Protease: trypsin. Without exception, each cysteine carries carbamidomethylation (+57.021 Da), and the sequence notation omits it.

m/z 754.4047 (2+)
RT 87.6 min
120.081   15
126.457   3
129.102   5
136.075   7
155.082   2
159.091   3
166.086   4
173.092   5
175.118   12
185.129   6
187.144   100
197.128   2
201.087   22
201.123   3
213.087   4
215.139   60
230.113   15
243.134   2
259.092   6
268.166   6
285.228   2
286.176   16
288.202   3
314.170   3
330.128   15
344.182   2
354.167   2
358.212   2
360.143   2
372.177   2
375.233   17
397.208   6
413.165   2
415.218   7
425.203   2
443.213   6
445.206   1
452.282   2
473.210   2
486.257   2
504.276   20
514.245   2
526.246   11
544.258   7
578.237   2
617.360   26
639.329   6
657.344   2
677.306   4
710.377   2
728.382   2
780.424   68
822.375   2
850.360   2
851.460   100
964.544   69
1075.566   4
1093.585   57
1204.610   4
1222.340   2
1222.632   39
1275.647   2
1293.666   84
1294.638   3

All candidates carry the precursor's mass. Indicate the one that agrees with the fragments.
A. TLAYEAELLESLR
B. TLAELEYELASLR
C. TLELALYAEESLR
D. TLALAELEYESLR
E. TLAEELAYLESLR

E (TLAEELAYLESLR). b and y ions that find a matching peak: 9 for A, 11 for B, 7 for C, 8 for D and 17 for E.

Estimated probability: 0.99
Fragment ions: immonium Y 136.075, int. AE-CO 173.092, y1 175.118, int. LA 185.129, a2 187.144, b2-H2O 197.128, int. AE 201.087, int. SL 201.123, b2 215.139, int. EL 243.134, int. EE 259.092, b3-H2O 268.166, b3 286.176, y2 288.202, int. LAE 314.170, int. AEE 330.128, int. EEL-H2O 354.167, y3-NH3 358.212, int. EEL 372.177, y3 375.233, b4-H2O 397.208, b4 415.218, int. LAEE 443.213, y4 504.276, b5-H2O 526.246, b5 544.258, y5 617.360, b6-H2O 639.329, b6 657.344, b7-H2O 710.377, b7 728.382, y6 780.424, y7 851.460, y8 964.544, y9-H2O 1075.566, y9 1093.585, y10-H2O 1204.610, y10 1222.632, y11-H2O 1275.647, y11 1293.666